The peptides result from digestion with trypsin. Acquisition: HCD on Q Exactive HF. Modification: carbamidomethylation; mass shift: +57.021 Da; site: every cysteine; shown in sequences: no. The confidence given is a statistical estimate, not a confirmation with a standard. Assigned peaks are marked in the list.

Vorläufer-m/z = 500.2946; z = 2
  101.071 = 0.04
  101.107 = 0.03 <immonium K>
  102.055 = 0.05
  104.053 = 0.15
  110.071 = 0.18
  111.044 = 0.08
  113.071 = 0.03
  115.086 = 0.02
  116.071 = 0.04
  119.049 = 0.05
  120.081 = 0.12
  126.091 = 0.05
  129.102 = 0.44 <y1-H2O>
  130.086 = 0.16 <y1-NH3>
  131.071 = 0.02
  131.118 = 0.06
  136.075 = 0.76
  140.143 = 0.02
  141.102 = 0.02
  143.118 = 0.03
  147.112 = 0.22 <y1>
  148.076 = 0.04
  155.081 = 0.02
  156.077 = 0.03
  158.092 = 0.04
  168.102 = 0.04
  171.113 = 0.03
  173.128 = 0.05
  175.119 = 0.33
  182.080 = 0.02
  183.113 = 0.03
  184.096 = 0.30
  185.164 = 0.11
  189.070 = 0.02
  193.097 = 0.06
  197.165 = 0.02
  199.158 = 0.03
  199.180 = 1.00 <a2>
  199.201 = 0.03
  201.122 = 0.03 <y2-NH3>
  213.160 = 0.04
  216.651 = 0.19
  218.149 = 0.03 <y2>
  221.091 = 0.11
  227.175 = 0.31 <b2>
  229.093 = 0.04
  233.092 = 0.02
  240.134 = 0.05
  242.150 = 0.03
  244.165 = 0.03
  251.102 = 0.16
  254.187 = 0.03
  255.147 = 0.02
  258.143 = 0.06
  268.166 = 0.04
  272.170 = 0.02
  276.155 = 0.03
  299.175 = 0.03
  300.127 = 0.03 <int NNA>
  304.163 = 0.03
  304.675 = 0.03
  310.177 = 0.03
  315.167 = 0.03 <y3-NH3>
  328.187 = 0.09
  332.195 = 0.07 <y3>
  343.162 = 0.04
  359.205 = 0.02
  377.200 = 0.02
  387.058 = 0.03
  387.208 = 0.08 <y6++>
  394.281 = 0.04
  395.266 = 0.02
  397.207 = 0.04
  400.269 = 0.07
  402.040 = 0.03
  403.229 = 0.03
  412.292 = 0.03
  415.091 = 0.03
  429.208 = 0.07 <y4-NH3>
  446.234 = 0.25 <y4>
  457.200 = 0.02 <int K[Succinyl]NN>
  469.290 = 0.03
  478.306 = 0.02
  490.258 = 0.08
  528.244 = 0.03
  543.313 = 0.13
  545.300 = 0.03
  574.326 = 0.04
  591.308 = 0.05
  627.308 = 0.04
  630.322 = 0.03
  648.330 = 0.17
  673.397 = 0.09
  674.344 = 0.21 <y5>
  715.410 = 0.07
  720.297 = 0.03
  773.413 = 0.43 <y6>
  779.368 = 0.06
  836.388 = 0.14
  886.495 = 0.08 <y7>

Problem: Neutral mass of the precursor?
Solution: 998.575 Da, the result of (m/z minus 1.00728) times 2.

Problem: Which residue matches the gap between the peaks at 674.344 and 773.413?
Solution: The observed gap, 99.069, agrees with the residue mass of valine (V), 99.068.

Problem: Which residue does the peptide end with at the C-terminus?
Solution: K (lysine).

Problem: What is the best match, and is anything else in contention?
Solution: {"IIVK[Succinyl]NNAK": "secure"}